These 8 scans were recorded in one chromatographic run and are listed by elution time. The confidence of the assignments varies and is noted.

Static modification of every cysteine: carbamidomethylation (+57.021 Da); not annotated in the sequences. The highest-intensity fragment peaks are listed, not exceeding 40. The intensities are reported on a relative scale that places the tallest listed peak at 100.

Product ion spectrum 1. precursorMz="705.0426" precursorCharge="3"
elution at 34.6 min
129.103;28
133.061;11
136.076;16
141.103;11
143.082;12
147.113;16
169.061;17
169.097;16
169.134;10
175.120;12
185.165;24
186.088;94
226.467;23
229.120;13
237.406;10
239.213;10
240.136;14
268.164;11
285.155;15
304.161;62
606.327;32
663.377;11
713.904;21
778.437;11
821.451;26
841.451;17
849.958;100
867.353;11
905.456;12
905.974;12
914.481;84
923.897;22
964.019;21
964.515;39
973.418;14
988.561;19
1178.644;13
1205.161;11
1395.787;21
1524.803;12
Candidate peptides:
1) ANVEGSQTAVASVRPILDER with an M+1 precursor | 90%
Peak annotations: 169.061 b2-NH3 | 175.120 y1 | 186.088 b2 | 229.120 int. VE | 285.155 b3 | 304.161 y2 | 663.377 y12++ | 713.904 y13++ | 821.451 y15++ | 841.451 y16-NH3++ | 849.958 y16++ | 905.974 y17-NH3++ | 914.481 y17++ | 964.019 y18++ | 964.515 y18++ iso1

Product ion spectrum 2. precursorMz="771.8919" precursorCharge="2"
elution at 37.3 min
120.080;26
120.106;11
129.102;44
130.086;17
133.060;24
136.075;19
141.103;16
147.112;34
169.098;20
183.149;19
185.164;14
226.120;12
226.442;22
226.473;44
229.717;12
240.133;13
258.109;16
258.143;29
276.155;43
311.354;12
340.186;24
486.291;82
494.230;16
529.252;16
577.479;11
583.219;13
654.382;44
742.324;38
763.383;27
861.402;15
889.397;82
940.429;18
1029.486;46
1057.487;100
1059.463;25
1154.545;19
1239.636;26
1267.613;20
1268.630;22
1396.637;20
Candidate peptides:
1) CRVN[Ammonia-loss]SAAFPAPIEK | 35%
2) none of these | 65%
Peak annotations: 120.080 imm(F) | 129.102 y1-H2O | 130.086 y1-NH3 | 141.103 int. PA-CO | 147.112 y1 | 169.098 int. PA | 258.143 y2-H2O | 276.155 y2 | 340.186 int. PIE | 486.291 y4 | 529.252 b10++ | 654.382 y6 | 742.324 b7 | 763.383 precursor-NH3++ | 861.402 a8 | 889.397 b8 | 1029.486 a10 | 1057.487 b10 | 1154.545 b11 | 1267.613 b12

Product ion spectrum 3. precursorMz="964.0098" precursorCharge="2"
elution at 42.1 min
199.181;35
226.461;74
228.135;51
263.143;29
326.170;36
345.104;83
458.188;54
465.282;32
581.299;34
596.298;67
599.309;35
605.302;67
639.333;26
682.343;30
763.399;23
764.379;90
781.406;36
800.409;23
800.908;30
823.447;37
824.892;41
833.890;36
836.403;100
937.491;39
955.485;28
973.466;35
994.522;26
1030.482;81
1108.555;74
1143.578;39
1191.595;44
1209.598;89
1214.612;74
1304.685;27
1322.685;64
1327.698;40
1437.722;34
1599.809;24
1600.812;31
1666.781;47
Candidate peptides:
1) LNVSGGAIALGHPFGMTGAR with an M+1 precursor | 90%
Peak annotations: 228.135 b2 | 581.299 b7-H2O | 599.309 b7 | 800.409 y17++ | 800.908 y17++ iso1 | 836.403 y8 | 973.466 y9 | 1030.482 y10 | 1143.578 y11 | 1214.612 y12 | 1327.698 y13 | 1599.809 y17 | 1600.812 y17 iso1

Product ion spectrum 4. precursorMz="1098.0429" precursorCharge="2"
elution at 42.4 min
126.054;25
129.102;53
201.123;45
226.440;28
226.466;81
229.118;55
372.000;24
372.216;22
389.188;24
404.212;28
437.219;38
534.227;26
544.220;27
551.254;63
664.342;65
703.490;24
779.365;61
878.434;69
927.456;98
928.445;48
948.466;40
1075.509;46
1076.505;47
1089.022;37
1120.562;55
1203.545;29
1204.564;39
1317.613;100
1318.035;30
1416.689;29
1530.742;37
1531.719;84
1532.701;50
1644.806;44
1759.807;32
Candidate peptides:
1) LGEHNIDVLEGGEQFID[Dehydrated]AEK | 20%
2) LGEHNIDVLEGGE[Dehydrated]QFIDAEK | 10%
3) LGEHNIDVLEGGEQFIDAE[Dehydrated]K | 5%
4) none of these | 65%
Peak annotations under the best match: 129.102 y1-H2O | 201.123 int. ID-CO | 229.118 int. ID | 437.219 b4 | 534.227 b5-NH3 | 551.254 b5 | 664.342 b6 | 779.365 b7 | 878.434 b8 | 948.466 y17++ | 1075.509 y10 | 1076.505 y10 iso1 | 1089.022 precursor-H2O++ | 1120.562 b10 | 1204.564 y11 | 1317.613 y12 | 1416.689 y13 | 1531.719 y14 | 1644.806 y15

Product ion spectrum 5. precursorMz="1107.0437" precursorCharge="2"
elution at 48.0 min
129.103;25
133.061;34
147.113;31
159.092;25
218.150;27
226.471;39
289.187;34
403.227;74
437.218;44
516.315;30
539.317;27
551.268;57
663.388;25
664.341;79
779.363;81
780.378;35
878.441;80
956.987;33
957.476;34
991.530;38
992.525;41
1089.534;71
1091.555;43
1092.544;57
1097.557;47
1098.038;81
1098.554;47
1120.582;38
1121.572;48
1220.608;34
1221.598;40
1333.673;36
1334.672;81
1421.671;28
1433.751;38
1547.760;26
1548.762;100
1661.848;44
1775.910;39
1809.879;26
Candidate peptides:
1) LGEHNIN[Deamidated]VLEGNEQFVNSAK | 65%
2) LGEHNIDVLEGGEQFIDAEK | 30%
Peak annotations under the best match: 129.103 y1-H2O | 147.113 y1 | 218.150 y2 | 437.218 b4 | 551.268 b5 | 664.341 b6 | 779.363 b7 | 878.441 b8 | 957.476 y17++ | 991.530 b9 | 992.525 b9 iso1 | 1098.038 precursor-H2O++ | 1098.554 precursor-NH3++ | 1120.582 b10

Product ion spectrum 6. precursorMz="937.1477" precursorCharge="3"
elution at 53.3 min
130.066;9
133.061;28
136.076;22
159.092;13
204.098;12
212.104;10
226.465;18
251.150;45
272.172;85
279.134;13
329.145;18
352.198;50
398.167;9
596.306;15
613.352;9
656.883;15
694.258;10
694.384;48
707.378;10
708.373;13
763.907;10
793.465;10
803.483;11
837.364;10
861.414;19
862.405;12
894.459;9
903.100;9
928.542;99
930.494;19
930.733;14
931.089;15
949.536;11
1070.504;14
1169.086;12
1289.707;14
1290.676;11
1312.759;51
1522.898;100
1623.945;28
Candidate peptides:
1) NDVLAANYPFATIEPNEGVVPLPDPR with an M+1 precursor | 90%
Peak annotations: 136.076 imm(Y) | 272.172 y2 | 329.145 b3 | 398.167 int. PNEG | 596.306 int. PNEGVV | 694.384 y6 | 793.465 y7 | 861.414 b8 | 949.536 y9 | 1289.707 y12

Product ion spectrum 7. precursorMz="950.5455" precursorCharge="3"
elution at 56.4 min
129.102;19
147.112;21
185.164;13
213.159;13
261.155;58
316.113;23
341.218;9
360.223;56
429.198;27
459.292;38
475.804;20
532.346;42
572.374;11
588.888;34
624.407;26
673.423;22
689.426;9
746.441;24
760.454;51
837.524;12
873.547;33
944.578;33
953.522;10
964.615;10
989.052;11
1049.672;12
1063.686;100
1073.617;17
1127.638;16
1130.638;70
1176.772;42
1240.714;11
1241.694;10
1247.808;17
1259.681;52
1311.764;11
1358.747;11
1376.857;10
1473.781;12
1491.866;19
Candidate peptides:
1) VIQSGK[Methyl]PLLIIAEDVEGEALSTLVVNK | 85%
2) none of these | 15%
Peak annotations: 129.102 y1-H2O | 147.112 y1 | 185.164 a2 | 213.159 b2 | 261.155 y2 | 316.113 int. AED | 341.218 b3 | 360.223 y3 | 429.198 int. IAED | 459.292 y4 | 475.804 b9++ | 532.346 b10++ | 572.374 y5 | 588.888 b11++ | 624.407 b12++ | 673.423 y6 | 746.441 b14++ | 760.454 y7 | 837.524 b8 | 944.578 y9 | 953.522 b18++ | 989.052 b19++ | 1063.686 b10 | 1073.617 y10 | 1130.638 y11 | 1176.772 b11 | 1247.808 b12 | 1259.681 y12 | 1358.747 y13 | 1376.857 b13 | 1473.781 y14 | 1491.866 b14

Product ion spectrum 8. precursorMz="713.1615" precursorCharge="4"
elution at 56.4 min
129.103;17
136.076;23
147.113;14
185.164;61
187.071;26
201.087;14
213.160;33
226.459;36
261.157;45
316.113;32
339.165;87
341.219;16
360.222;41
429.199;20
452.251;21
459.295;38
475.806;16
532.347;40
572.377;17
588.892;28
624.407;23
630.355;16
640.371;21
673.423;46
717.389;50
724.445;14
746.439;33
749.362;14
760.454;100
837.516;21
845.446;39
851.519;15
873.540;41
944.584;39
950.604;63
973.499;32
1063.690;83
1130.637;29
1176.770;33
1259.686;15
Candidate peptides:
1) VIQSGK[Methyl]PLLIIAEDVEGEALSTLVVNK | 85%
2) none of these | 15%
Peak annotations: 129.103 y1-H2O | 147.113 y1 | 185.164 a2 | 187.071 int. EG | 201.087 int. AE | 213.160 b2 | 261.157 y2 | 316.113 int. AED | 341.219 b3 | 360.222 y3 | 429.199 int. IAED | 459.295 y4 | 475.806 b9++ | 532.347 b10++ | 572.377 y5 | 588.892 b11++ | 624.407 b12++ | 630.355 y12++ | 673.423 y6 | 724.445 b7 | 746.439 b14++ | 760.454 y7 | 837.516 b8 | 873.540 y8 | 944.584 y9 | 950.604 b9 | 1063.690 b10 | 1130.637 y11 | 1176.770 b11 | 1259.686 y12

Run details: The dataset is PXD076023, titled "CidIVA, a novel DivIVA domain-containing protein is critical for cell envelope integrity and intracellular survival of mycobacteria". FLAG immunoprecipitation from cell lysates; reduction with TCEP, alkylation with iodoacetamide, trypsin digestion 16 h at 37 °C, C18 cleanup; LC-MS/MS on Orbitrap, Proteome Discoverer results. The sample: organism: Mycobacterium smegmatis; material: cell lysate immunoprecipitate; treatment: anti-FLAG pull-down; time: 12 h growth. Proteins were cut into peptides with trypsin. Fragment spectra were generated by HCD and measured on orbitrap.